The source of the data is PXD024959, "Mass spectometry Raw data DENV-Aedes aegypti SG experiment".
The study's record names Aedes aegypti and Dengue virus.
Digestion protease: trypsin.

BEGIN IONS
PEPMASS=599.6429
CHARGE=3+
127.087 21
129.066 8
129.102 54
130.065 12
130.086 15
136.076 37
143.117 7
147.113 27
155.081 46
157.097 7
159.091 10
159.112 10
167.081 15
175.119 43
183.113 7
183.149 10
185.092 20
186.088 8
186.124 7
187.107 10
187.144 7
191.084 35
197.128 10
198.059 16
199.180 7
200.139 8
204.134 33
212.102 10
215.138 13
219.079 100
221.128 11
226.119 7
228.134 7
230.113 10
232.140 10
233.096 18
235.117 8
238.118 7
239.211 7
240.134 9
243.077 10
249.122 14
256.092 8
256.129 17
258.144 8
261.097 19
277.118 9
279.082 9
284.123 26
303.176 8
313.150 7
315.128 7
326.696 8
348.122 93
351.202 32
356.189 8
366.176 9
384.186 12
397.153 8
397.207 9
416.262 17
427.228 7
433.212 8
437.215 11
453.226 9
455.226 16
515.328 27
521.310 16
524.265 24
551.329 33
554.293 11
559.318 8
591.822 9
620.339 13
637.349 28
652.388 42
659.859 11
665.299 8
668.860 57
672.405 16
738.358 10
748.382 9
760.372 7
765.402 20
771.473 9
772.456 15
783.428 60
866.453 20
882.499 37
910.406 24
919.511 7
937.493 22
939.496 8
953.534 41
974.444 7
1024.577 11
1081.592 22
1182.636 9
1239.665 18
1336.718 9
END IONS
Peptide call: M[Oxidation]AEIPGTGAAVMHVLQR (99%)
Formula: C76H129N23O23S2 | Monoisotopic mass: 1795.9073 Da | Precursor mass error: -0.2 ppm | Share of listed intensity explained: 47% | Backbone bonds with an ion: 15 of 16 | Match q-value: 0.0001 | Protein match: Golgi SNAP receptor complex member 1 (5568529, A0A8W7HMA3) | Precursor neutral mass: 1795.907 Da
Interpreted peaks: 219.079 is b2 | 348.122 is b3 | 783.428 is y6 | 668.860 is y13(2+) | 155.081 is b2-64 | 175.119 is y1 | 652.388 is y5 | 953.534 is y8 | 882.499 is y7 | 191.084 is a2 | 515.328 is y4 | 284.123 is b3-64 | 1081.592 is y10 | 1239.665 is y12 | 416.262 is y3 | 256.129 is int. PGT | 455.226 is int. PGTGAA | 620.339 is y12(2+) | 384.186 is int. PGTGA | 1024.577 is y9 | 659.859 is y13-18(2+) | 230.113 is int. TGA | 212.102 is int. TGA-18 | 1182.636 is y11 | 591.822 is y11(2+) | 397.207 is b4-64 | 1336.718 is y13 | 303.176 is y2 | 326.696 is y5(2+) | 313.150 is int. PGTG | 238.118 is int. PGT-18